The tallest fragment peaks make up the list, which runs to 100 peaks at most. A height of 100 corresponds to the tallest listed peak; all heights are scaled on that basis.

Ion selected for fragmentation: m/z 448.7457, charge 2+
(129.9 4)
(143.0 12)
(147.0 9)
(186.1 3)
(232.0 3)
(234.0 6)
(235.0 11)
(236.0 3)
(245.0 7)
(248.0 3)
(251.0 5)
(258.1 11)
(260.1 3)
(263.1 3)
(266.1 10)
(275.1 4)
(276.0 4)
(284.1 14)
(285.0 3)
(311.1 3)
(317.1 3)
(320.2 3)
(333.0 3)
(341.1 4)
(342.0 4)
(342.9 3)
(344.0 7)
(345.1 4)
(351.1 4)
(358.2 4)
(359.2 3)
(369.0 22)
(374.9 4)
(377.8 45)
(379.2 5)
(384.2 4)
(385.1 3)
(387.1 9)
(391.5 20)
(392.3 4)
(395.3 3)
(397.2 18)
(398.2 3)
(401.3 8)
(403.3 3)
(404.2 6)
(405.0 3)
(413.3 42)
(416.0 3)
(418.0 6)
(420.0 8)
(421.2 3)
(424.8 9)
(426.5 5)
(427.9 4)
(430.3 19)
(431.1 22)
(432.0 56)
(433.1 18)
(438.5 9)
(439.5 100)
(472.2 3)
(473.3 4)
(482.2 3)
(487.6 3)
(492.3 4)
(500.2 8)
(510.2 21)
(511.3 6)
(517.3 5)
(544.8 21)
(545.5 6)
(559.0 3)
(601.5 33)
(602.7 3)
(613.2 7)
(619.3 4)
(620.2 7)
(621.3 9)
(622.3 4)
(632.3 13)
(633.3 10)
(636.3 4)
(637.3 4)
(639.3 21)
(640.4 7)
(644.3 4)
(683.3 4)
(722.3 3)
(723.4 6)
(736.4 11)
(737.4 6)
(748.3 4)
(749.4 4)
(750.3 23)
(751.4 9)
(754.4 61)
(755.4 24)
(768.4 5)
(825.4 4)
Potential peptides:
#1 AADELLHK (0.99)
Elemental formula: C39H65N11O13
Calculated mass: 895.4763 Da
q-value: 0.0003
Protein match: Glucose-6-phosphate 1-dehydrogenase (zwf, A0A7V9Z3F2)
Protein positions: 476-483
Protein's organism: Thermaerobacillus caldiproteolyticus
Observed mass: 895.477 Da
Residues the ladder does not order: none
Fragment ions:
b2 143.0
y1 147.0
b3 258.1
y2-H2O 266.1
y2 284.1
y6²⁺ 377.8
y3-H2O 379.2
b4 387.1
y3 397.2
y3 M+1 398.2
y7²⁺ 413.3
p-H2O²⁺ 439.5
b5-H2O 482.2
b5 500.2
y4 510.2
y4 M+1 511.3
b6 613.2
y5-H2O 621.3
y5 639.3
y5 M+1 640.4
y6-H2O 736.4
b7 750.3
b7 M+1 751.4
y6 754.4
y6 M+1 755.4
y7 825.4

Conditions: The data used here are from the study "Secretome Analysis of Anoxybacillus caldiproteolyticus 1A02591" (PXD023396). The biological source of the sample is Thermaerobacillus caldiproteolyticus. Sample details: strain: 1A02591; material: culture supernatant (secretome); medium: casein medium (0.3% casein, 0.2% yeast extract, artificial seawater, pH 7.5); time: 12 h growth at 55°C; extract: TCA/acetone precipitated proteins, trypsin digest; genome: JAEILW000000000. Digestion protease: trypsin. The instrument in this experiment was LTQ Orbitrap Elite; ions were fragmented by CID. Fragments were measured at unit resolution, so match them within 0.5 m/z.